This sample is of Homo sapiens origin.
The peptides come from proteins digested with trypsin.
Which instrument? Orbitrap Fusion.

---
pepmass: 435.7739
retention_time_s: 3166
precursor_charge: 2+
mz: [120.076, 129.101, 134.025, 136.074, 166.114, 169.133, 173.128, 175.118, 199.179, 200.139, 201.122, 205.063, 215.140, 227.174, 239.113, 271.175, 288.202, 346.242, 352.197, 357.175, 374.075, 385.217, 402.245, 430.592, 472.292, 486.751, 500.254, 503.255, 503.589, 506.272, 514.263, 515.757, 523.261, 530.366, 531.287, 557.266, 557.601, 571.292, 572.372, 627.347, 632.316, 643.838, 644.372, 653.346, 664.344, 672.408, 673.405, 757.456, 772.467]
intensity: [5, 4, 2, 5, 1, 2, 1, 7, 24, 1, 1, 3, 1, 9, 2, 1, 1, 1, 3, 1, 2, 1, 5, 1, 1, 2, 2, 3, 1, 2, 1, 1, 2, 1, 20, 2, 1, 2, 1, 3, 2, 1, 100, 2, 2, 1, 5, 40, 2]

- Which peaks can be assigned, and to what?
  175.12 (y1+ +R), 288.20 (y2+ +L), 402.25 (y3+ +N), 531.29 (y4+ +E), 644.37 (y5+ +L), 757.46 (y6+ +L), 227.17 (b2+ +IL), 271.18 (y2-NH3+), 385.22 (y3-NH3+), 514.26 (y4-NH3+), 627.35 (y5-NH3+), 199.18 (a2+), 357.18 (int LEN)

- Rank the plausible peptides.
  1. ILLENLR, firm, 98%

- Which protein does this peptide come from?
  Phosphoglycerate kinase 1 (PGK1, P00558), residues 117 to 123; the same sequence is also encoded elsewhere (other genes: 4).

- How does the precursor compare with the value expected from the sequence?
  The m/z calculates to 435.7740, so the error is -0.2 ppm.

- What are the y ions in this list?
  y1, y2, y3, y4, y5 and y6.